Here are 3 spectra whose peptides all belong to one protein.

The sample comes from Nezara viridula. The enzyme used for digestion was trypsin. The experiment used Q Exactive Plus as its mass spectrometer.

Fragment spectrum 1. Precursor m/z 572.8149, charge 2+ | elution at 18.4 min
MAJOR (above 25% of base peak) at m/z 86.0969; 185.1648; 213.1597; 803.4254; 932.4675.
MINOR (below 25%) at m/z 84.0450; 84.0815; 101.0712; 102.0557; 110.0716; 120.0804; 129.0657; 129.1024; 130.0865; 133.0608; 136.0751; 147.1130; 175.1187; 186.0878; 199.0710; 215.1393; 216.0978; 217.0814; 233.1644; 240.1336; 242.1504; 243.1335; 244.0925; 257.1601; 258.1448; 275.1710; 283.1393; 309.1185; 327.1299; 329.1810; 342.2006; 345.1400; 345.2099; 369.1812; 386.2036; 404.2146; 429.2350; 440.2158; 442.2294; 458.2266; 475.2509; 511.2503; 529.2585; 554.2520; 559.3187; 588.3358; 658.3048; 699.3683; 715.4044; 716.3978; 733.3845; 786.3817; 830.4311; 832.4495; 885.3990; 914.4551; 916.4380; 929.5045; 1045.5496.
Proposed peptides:
  VLESQLAEQK, 0.99
Peak annotations: 147.1130 is y(1) | 275.1710 is y(2) | 404.2146 is y(3) | 475.2509 is y(4) | 588.3358 is y(5) | 716.3978 is y(6) | 803.4254 is y(7) | 932.4675 is y(8) | 1045.5496 is y(9) | 213.1597 is b(2) | 342.2006 is b(3) | 429.2350 is b(4) | 129.1024 is y(1)-H2O | 130.0865 is y(1)-NH3 | 257.1601 is y(2)-H2O | 258.1448 is y(2)-NH3 | 386.2036 is y(3)-H2O | 458.2266 is y(4)-NH3 | 699.3683 is y(6)-NH3 | 914.4551 is y(8)-H2O | 185.1648 is a(2) | 199.0710 is internal ES-H2O | 215.1393 is internal LE-CO | 216.0978 is internal SQ | 217.0814 is internal ES | 242.1504 is internal QL | 243.1335 is internal LE | 327.1299 is internal ESQ-H2O | 329.1810 is internal SQL | 345.1400 is internal ESQ | 442.2294 is internal QLAE | 84.0450 is Imm-E-H2O | 84.0815 is Imm-K-NH3 | 86.0969 is Imm-L/I | 101.0712 is Imm-Q | 102.0557 is Imm-E

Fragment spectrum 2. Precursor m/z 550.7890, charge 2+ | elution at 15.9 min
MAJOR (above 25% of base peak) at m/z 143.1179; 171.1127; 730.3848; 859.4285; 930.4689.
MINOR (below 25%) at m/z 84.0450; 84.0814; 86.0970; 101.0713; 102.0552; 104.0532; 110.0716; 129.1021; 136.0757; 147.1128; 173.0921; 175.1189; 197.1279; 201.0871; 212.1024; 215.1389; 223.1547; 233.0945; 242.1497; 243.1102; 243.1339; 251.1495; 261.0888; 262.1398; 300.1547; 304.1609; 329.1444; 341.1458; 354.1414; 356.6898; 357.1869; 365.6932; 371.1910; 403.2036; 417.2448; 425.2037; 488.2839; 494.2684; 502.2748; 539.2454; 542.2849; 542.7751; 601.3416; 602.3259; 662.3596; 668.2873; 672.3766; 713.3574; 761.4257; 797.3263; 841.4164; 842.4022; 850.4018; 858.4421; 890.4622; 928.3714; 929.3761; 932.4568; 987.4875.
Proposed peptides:
  AVAEQNALER, 0.99
Peak annotations: 175.1189 is y(1) | 304.1609 is y(2) | 417.2448 is y(3) | 488.2839 is y(4) | 602.3259 is y(5) | 730.3848 is y(6) | 365.6932 is y(6)++ | 859.4285 is y(7) | 930.4689 is y(8) | 171.1127 is b(2) | 242.1497 is b(3) | 371.1910 is b(4) | 713.3574 is y(6)-NH3 | 356.6898 is y(6)-H2O++ | 357.1869 is y(6)-NH3++ | 841.4164 is y(7)-H2O | 842.4022 is y(7)-NH3 | 143.1179 is a(2) | 173.0921 is internal AE-CO | 201.0871 is internal AE | 215.1389 is internal LE-CO | 243.1102 is internal QN | 243.1339 is internal LE | 300.1547 is internal VAE | 329.1444 is internal AEQ | 84.0450 is Imm-E-H2O | 86.0970 is Imm-L/I | 101.0713 is Imm-Q | 102.0552 is Imm-E
Probable co-eluting peptide: AVMEENYDK [z=2] - 147.1128 is y(1) | 262.1398 is y(2) | 425.2037 is y(3) | 539.2454 is y(4) | 668.2873 is y(5) | 797.3263 is y(6) | 928.3714 is y(7)

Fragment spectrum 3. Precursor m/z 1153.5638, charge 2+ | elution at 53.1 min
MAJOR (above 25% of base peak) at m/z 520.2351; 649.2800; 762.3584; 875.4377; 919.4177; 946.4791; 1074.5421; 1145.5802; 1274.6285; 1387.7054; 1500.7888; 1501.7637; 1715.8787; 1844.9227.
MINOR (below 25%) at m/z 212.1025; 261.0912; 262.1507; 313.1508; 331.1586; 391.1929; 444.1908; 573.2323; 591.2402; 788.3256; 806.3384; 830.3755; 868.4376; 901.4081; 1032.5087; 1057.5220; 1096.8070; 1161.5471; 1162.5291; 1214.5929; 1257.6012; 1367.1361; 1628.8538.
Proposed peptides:
  ASATMESQLLEAQALLEEESR, 0.99
Peak annotations: 262.1507 is y(2) | 391.1929 is y(3) | 520.2351 is y(4) | 649.2800 is y(5) | 762.3584 is y(6) | 875.4377 is y(7) | 946.4791 is y(8) | 1074.5421 is y(9) | 1145.5802 is y(10) | 1274.6285 is y(11) | 1387.7054 is y(12) | 1500.7888 is y(13) | 1628.8538 is y(14) | 1715.8787 is y(15) | 1844.9227 is y(16) | 331.1586 is b(4) | 591.2402 is b(6) | 806.3384 is b(8) | 919.4177 is b(9) | 1032.5087 is b(10) | 1161.5471 is b(11) | 1057.5220 is y(9)-NH3 | 1257.6012 is y(11)-NH3 | 212.1025 is b(3)-H2O | 313.1508 is b(4)-H2O | 444.1908 is b(5)-H2O | 573.2323 is b(6)-H2O | 788.3256 is b(8)-H2O | 901.4081 is b(9)-H2O | 261.0912 is internal ME

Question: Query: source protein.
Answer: Myosin motor domain-containing protein (NEZAVI_LOCUS5742, A0A9P0EHI9).